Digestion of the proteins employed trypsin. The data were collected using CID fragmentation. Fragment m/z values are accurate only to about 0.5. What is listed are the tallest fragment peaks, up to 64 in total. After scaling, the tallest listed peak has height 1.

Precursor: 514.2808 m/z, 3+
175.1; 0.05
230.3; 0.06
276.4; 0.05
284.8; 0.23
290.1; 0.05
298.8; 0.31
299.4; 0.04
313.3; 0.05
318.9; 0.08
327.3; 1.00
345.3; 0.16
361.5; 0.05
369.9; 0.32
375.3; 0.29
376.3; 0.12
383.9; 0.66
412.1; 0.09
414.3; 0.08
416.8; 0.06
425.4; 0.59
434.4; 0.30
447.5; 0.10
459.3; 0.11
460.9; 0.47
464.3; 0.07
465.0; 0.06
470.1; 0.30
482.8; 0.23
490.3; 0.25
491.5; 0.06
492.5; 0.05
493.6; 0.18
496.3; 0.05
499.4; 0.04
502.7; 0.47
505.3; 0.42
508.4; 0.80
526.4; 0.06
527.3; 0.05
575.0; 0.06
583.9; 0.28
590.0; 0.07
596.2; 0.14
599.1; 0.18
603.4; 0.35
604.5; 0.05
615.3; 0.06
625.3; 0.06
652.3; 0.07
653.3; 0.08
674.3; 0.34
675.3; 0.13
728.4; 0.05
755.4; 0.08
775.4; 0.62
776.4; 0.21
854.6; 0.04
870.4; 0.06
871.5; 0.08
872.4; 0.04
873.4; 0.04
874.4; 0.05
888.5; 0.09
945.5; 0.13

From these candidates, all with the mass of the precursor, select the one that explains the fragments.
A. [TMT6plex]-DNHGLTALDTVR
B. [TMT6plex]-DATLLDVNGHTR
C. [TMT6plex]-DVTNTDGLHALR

A, that is, [TMT6plex]-DNHGLTALDTVR. Tally of matched b and y ions: 20 for A, 6 for B and 4 for C.

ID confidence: confident
Ions assigned: 175.1: y1 | 298.8: b3²⁺ | 327.3: b4²⁺ | 345.3: b1 | 375.3: y3 | 383.9: b5²⁺ | 425.4: b6-H2O²⁺ | 434.4: b6²⁺ | 459.3: b2 | 460.9: b7-H2O²⁺ | 470.1: b7²⁺ | 490.3: y4 | 491.5: y4 iso1 | 508.4: precursor-H2O³⁺ | 526.4: b8²⁺ | 583.9: b9²⁺ | 596.2: b3 | 599.1: y11²⁺ | 603.4: y5 | 604.5: y5 iso1 | 653.3: b4 | 674.3: y6 | 675.3: y6 iso1 | 775.4: y7 | 776.4: y7 iso1 | 888.5: y8 | 945.5: y9